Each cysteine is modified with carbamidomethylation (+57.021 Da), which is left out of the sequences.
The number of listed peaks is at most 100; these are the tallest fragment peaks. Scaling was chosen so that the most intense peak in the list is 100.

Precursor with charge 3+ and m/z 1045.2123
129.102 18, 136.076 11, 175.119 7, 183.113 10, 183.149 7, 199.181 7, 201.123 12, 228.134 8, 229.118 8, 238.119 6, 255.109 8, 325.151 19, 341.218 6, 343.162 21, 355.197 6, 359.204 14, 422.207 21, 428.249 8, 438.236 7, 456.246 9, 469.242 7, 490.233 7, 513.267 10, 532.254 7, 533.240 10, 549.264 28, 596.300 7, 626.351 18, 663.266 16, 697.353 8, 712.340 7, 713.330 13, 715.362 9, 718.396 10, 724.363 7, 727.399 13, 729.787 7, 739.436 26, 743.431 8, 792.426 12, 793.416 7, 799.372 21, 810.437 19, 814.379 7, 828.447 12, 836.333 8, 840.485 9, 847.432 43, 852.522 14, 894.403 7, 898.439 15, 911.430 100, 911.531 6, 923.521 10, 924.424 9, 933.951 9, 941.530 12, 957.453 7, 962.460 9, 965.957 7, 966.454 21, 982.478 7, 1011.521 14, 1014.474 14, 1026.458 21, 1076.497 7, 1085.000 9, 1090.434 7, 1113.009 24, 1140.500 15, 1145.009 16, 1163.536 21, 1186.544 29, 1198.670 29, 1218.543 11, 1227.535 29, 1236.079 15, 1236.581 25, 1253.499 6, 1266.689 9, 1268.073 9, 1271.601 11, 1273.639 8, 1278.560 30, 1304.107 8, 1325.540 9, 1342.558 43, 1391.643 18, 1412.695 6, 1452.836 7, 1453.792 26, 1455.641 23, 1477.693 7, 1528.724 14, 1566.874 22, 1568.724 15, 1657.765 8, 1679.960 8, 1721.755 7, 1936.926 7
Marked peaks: no assignments
Ranked matches: no peptide assigned
Neutral mass: 3132.615 Da

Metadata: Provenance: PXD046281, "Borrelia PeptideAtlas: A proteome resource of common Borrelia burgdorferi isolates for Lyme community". The sample was prepared from Borreliella burgdorferi. Sample conditions: run type: fraction series; strain: B31-5A4; extract: total proteome, high pH reversed-phase fractionation; fraction: fraction 3.